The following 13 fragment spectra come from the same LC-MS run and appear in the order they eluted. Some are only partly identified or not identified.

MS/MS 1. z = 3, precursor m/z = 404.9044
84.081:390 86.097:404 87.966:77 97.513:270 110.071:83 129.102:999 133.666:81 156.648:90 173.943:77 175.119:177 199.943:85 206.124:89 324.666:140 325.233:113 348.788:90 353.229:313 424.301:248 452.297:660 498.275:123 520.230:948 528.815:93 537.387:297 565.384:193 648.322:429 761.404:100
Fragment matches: 84.081 = immonium K-NH3; 86.097 = immonium L/I; 175.119 = y1; 324.666 = y5 2+; 325.233 = a3; 353.229 = b3; 424.301 = a4; 452.297 = b4; 520.230 = y4; 537.387 = a5; 565.384 = b5; 648.322 = y5; 761.404 = y6
Candidates, best first:
1. RPVVLKGC(cam)QR - 99%
Modifications: carbamidomethylation on C8 | Bonds covered: 5 of 9 | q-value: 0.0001

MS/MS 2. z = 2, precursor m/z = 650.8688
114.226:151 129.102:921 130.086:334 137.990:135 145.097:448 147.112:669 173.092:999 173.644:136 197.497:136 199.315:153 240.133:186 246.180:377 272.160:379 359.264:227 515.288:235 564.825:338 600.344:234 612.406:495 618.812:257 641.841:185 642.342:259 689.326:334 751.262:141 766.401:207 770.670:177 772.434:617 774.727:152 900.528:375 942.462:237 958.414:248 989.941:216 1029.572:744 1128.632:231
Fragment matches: 129.102 = y1-H2O; 130.086 = y1-NH3; 145.097 = a2; 147.112 = y1; 173.092 = b2; 246.180 = y2; 272.160 = b3; 359.264 = y3; 515.288 = y9 2+; 564.825 = y10 2+; 600.344 = y11 2+; 612.406 = y6; 689.326 = b6; 772.434 = y7; 900.528 = y8; 942.462 = b9; 1029.572 = y9; 1128.632 = y10
Candidates, best first:
1. TAVEKC(cam)PGVLVK - 99%
Modifications: carbamidomethylation on C6 | Bonds covered: 9 of 11 | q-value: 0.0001

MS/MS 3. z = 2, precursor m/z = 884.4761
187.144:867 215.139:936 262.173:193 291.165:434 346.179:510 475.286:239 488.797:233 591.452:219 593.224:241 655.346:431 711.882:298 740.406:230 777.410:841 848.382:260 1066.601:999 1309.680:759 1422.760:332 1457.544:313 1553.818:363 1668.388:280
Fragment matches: 187.144 = a2; 215.139 = b2; 291.165 = y3; 346.179 = b3; 475.286 = y5; 655.346 = y12 2+; 711.882 = y13 2+; 740.406 = y7; 777.410 = y14 2+; 1066.601 = y10; 1309.680 = y12; 1422.760 = y13; 1553.818 = y14
Candidates, best first:
1. TIMINEPKTHQALSGK - 90%
Modifications: none | Bonds covered: 7 of 15 | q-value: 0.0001

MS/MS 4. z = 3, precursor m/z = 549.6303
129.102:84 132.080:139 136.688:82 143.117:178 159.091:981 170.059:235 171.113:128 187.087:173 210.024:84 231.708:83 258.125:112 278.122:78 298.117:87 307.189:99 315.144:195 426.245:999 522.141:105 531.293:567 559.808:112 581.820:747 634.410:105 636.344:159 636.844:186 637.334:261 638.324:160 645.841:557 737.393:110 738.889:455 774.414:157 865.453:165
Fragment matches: 143.117 = a2; 159.091 = immonium W; 171.113 = b2; 258.125 = int. AW; 315.144 = int. WQ; 426.245 = y4; 531.293 = y10 2+; 581.820 = y11 2+; 636.344 = int. PVARPD; 636.844 = y12-H2O 2+; 637.334 = y12-NH3 2+; 638.324 = y6; 645.841 = y12 2+; 738.889 = y13 2+; 774.414 = y14 2+; 865.453 = y8
Candidates, best first:
1. VAWQTPVARPDGPPR - 99%
Modifications: none | Bonds covered: 8 of 14 | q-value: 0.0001

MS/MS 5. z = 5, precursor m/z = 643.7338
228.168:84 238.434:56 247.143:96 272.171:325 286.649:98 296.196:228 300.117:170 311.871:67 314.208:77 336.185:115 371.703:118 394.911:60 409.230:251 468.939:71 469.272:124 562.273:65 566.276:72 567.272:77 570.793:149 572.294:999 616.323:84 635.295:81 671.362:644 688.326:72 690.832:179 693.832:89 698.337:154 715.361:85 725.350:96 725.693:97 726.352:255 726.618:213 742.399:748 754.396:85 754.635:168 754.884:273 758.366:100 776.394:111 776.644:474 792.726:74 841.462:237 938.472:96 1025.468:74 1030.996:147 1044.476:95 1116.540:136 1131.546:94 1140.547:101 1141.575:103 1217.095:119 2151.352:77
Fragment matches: 272.171 = y2; 286.649 = y4 2+; 296.196 = b3-H2O; 300.117 = int. PSD; 314.208 = b3; 336.185 = y5 2+; 371.703 = y6 2+; 409.230 = y3; 570.793 = y10 2+; 572.294 = y4; 671.362 = y5; 742.399 = y6; 841.462 = y7
Candidates, best first:
1. LSILTRPVDC(cam)SDC(cam)KVKTTPSDVAVYHPR - 90%
Modifications: carbamidomethylation on C10 and carbamidomethylation on C13 | Bonds covered: 8 of 27 | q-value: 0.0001 | From protein: Uncharacterized protein (C3747_211g30, A0A2V2VUA8) | Protein positions: 152-179 | Protein's organism: Trypanosoma cruzi

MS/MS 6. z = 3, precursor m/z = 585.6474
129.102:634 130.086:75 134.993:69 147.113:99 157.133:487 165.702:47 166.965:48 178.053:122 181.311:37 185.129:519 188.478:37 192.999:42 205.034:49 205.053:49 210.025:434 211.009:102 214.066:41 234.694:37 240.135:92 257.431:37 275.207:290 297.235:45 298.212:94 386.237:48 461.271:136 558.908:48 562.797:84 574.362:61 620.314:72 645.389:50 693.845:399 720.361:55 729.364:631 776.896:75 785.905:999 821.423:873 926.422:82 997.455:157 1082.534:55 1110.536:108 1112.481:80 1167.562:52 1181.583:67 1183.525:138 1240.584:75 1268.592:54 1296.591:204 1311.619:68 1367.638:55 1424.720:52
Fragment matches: 129.102 = y1-H2O; 130.086 = y1-NH3; 147.113 = y1; 157.133 = a2; 185.129 = b2; 275.207 = y2; 298.212 = b3; 386.237 = y3-H2O; 461.271 = y4; 562.797 = y9 2+; 574.362 = y5; 620.314 = y10 2+; 645.389 = y6; 693.845 = y11 2+; 720.361 = y12-H2O 2+; 729.364 = y12 2+; 776.896 = y13-H2O 2+; 785.905 = y13 2+; 821.423 = y14 2+; 1110.536 = b9; 1181.583 = b10
Candidates, best first:
1. IALAFDRYC(cam)AIGEKK - 99%
Modifications: carbamidomethylation on C9 | Bonds covered: 11 of 14 | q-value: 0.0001

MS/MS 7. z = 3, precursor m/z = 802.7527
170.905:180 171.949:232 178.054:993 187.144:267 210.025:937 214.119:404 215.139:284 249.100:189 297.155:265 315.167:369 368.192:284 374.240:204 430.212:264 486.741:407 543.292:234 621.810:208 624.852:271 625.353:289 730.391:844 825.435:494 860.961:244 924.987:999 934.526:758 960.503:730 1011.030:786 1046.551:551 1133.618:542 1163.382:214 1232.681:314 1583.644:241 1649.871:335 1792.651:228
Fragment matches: 214.119 = b2; 297.155 = b3-H2O; 315.167 = b3; 368.192 = b4-H2O; 374.240 = y3; 730.391 = y6; 825.435 = y16 2+; 860.961 = y17 2+; 924.987 = y19 2+; 960.503 = y20 2+; 1011.030 = y21 2+; 1046.551 = y22 2+; 1133.618 = y10; 1232.681 = y11; 1649.871 = y16
Candidates, best first:
1. VNTATAGAASSGSVVGKAFPVC(cam)NLK - 90%
Modifications: carbamidomethylation on C22 | Bonds covered: 11 of 24 | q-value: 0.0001 | From protein: Putative dihydrolipoamide acetyltransferase (C3747_222g97, A0A2V2VRW9) | Protein positions: 217-241 | Protein's organism: Trypanosoma cruzi

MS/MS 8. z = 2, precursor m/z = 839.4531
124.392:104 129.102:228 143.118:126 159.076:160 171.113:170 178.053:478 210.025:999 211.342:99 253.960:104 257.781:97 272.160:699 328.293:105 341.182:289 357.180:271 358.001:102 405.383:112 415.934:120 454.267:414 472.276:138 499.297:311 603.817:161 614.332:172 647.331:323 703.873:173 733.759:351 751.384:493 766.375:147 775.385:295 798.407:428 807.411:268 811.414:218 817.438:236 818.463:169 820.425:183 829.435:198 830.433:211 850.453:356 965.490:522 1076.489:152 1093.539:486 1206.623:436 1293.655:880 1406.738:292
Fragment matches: 143.118 = int. GL-CO; 159.076 = b2; 171.113 = int. GL; 272.160 = b3; 357.180 = int. IQD; 454.267 = b5-H2O; 472.276 = b5; 499.297 = y4; 603.817 = y10 2+; 614.332 = y5; 647.331 = b12 2+; 703.873 = b13 2+; 751.384 = y6; 811.414 = b8-NH3; 830.433 = prec-H2O 2+; 850.453 = y7; 965.490 = y8; 1093.539 = y9; 1206.623 = y10; 1293.655 = b12; 1406.738 = b13
Candidates, best first:
1. TGLLSIQDVHDNLPR - 50%
2. TGLISIQDVHDNLPR - 50%
I/L variants: identical fragment masses.

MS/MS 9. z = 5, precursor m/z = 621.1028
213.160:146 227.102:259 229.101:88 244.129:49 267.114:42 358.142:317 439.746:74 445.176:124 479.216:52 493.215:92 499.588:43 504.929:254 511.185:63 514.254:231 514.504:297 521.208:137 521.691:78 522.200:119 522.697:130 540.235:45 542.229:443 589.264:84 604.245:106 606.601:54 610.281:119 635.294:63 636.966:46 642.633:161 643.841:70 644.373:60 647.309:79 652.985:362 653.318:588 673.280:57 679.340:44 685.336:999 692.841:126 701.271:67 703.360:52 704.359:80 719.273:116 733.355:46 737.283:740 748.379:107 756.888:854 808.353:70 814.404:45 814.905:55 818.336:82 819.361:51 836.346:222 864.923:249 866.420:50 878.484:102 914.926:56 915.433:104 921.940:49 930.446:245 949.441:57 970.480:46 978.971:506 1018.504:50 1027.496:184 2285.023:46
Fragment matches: 213.160 = b2; 227.102 = int. PE; 229.101 = int. PM; 244.129 = y2-NH3; 358.142 = int. PEM; 439.746 = y7 2+; 445.176 = int. PMTD; 479.216 = int. YTDV; 504.929 = y12 3+; 511.185 = int. MYTD; 521.208 = int. PEMY; 542.229 = int. PPMTD; 635.294 = int. PERHD; 643.841 = y10 2+; 652.985 = y16 3+; 653.318 = y16 3+ isotope; 685.336 = y17 3+; 733.355 = b6; 737.283 = int. PEMYTD; 748.379 = y12-NH3 2+; 756.888 = y12 2+; 814.404 = y13 2+; 814.905 = y13 2+ isotope; 864.923 = y14 2+; 878.484 = y7; 921.940 = y15-NH3 2+; 930.446 = y15 2+; 949.441 = b8; 978.971 = y16 2+; 1018.504 = y17-H2O 2+; 1027.496 = y17 2+
Candidates, best first:
1. VIPEMYTDVPPMTDPERHDFSNIRNK - 90%
Modifications: none | Bonds covered: 11 of 25 | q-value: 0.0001

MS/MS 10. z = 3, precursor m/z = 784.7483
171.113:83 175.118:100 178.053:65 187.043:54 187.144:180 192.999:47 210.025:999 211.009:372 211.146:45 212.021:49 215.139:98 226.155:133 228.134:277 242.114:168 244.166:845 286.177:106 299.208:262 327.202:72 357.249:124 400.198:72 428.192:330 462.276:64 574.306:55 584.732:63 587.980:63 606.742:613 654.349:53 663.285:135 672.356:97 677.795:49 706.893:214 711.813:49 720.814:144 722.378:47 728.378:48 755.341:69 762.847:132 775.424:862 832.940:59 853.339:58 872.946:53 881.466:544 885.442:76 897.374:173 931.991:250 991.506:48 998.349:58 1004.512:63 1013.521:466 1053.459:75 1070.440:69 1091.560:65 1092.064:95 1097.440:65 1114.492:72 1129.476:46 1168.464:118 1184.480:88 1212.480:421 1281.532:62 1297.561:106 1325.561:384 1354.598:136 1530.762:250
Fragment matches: 171.113 = b2; 175.118 = y1; 228.134 = b3; 299.208 = a4; 327.202 = b4; 706.893 = y11 2+; 775.424 = y12 2+; 832.940 = y13 2+; 872.946 = y14-NH3 2+; 881.466 = y14 2+; 931.991 = y15 2+; 1004.512 = y16-H2O 2+; 1013.521 = y16 2+; 1091.560 = y18 2+; 1092.064 = y18 2+ isotope
Candidates, best first:
1. GLGVYTPDHPQVPYRPLTWR - 90%
Modifications: none | Bonds covered: 9 of 19 | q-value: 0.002

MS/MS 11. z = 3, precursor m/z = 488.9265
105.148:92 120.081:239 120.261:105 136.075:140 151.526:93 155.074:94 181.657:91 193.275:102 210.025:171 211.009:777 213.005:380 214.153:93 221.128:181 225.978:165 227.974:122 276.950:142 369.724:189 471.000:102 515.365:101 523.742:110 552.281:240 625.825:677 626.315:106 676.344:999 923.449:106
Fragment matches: 120.081 = immonium F; 136.075 = immonium Y; 369.724 = y5 2+; 552.281 = y8 2+; 625.825 = y9 2+; 676.344 = y10 2+
Candidates, best first:
1. ITFYSDRFLFR - 90%
Modifications: none | Bonds covered: 4 of 10 | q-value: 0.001

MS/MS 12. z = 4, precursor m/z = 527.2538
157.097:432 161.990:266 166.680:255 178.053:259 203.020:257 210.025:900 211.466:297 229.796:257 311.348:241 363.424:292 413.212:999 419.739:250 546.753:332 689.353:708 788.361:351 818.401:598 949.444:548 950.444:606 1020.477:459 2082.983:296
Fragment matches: 157.097 = b2; 413.212 = y3; 689.353 = y5; 818.401 = y6; 949.444 = y7; 950.444 = y7 isotope; 1020.477 = y8
Candidates, best first:
1. VGSEEKWAQAAMEYLHEK - 90%
Modifications: none | Bonds covered: 6 of 17 | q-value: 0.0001

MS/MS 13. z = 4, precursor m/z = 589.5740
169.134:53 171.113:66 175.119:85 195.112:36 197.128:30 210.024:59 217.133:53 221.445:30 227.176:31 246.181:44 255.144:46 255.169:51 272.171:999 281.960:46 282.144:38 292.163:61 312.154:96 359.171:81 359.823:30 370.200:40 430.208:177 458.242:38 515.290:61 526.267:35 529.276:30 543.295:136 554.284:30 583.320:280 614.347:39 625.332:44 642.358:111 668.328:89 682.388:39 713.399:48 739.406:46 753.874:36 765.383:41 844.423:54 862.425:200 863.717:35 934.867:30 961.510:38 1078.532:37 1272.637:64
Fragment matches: 169.134 = int. VP-CO; 171.113 = b2; 175.119 = y1; 195.112 = int. PP; 197.128 = int. VP; 255.144 = y2-NH3; 272.171 = y2; 282.144 = int. PPS; 292.163 = y5 2+; 312.154 = int. DVP; 359.171 = int. PFN; 430.208 = int. PFNA; 458.242 = int. VPFN; 529.276 = b5; 543.295 = int. PFNAI; 583.320 = y5; 642.358 = int. PFNAIV; 682.388 = y6; 713.399 = b7
Candidates, best first:
1. AVPFNAIVPPPPSIGTDVPVDPR - 85%
Modifications: none | Bonds covered: 7 of 22 | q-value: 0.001

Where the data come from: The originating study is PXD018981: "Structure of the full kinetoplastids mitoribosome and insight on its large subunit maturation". Organisms in this study: Leishmania tarentolae and Trypanosoma cruzi cruzi. The peptides result from digestion with trypsin. MS instrument: Q Exactive.